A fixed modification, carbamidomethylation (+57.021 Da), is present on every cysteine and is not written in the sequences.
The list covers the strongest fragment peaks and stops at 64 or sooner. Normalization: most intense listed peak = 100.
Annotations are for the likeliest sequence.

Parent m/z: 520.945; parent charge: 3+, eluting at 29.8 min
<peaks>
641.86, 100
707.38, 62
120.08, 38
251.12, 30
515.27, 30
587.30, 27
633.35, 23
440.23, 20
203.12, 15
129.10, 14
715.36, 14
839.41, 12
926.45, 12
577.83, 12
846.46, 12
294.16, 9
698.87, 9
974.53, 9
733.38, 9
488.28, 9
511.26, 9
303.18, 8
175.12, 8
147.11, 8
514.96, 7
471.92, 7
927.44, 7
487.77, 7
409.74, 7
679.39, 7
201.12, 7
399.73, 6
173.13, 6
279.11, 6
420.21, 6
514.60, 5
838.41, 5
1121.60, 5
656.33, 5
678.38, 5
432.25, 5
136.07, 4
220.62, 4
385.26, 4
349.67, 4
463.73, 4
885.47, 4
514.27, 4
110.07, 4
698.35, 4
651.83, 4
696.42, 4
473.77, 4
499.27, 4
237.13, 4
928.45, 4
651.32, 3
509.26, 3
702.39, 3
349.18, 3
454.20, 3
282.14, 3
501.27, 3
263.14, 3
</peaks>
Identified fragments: y1 +R at 175.12; y2 +Q at 303.18; y3 +H at 440.23; y3^2 at 220.62; y4 +F at 587.30; y4^2 at 294.16; y5 +Q at 715.36; y7 +GL at 885.47; y9^2 +RI at 577.83; y10^2 +Q at 641.86; y11^2 +M at 707.38; y11^3 at 471.92; b2 +FM at 279.11; b4^2 +QR at 282.14; b6 +IG at 733.38; b7 +L at 846.46; b8 +Q at 974.53; b8^2 at 487.77; b9 +F at 1121.60; y5-NH3^2 at 349.67; y10-NH3^2 at 633.35; y11-NH3^2 at 698.87; a2 at 251.12; parent-NH3^3 at 515.27; imm(H) at 110.07; imm(F) at 120.08
Best candidate: FMQRIGLQFHQR - secure, 99%
Elemental formula: C70H109N23O16S
Calculated monoisotopic mass: 1559.8143 Da
Explained intensity: 68%
Cleavages seen: 11 of 11
Stretches of unproven order: none

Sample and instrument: Recorded for this sample: run type: standard. Method used for fragmentation: HCD. Origin: chemical peptide synthesis.